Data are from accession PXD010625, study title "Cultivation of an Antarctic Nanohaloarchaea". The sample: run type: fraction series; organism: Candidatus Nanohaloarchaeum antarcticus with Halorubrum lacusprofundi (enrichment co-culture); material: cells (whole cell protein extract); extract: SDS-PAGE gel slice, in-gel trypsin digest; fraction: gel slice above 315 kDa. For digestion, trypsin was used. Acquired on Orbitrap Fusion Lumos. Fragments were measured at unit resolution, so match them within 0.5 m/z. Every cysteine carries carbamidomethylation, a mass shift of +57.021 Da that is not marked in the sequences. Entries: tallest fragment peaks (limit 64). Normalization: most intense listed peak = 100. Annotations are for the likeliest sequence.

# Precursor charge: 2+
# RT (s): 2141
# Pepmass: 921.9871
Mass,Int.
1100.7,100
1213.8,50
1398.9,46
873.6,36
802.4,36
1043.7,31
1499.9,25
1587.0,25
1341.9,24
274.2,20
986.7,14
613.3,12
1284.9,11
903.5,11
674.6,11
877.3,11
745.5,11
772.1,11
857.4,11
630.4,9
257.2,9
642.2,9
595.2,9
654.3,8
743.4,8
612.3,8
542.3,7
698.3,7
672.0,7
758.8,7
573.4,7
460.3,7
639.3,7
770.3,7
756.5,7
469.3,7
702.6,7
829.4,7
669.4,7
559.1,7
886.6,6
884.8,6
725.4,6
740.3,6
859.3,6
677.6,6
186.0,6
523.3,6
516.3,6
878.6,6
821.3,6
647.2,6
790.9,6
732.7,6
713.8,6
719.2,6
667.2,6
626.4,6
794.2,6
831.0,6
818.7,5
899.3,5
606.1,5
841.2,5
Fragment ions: 186.0 [b2], 257.2 [b3], 274.2 [y2], 460.3 [y4], 542.3 [b7-NH3], 573.4 [y5], 612.3 [b8-H2O], 613.3 [b8-NH3], 630.4 [b8], 674.6 [y6], 725.4 [b9-H2O], 743.4 [b9], 745.5 [y7], 794.2 [y18^2], 802.4 [y8], 857.4 [b11], 873.6 [y9], 986.7 [y10], 1043.7 [y11], 1100.7 [y12], 1213.8 [y13], 1284.9 [y14], 1341.9 [y15], 1398.9 [y16], 1499.9 [y17], 1587.0 [y18]
Peptide matches:
* NAASTGGALGGLAGATLADVR - very high
Modified residues: none | Chemical formula: C76H131N25O28 | Calculated mass: 1841.9595 Da | Mass error: +0.1 ppm | Bonds covered: 17 of 20 | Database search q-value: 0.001 | Measured neutral mass: 1841.960 Da | Residues whose order the peaks leave open: N1-A2, A18-D19, V20-R21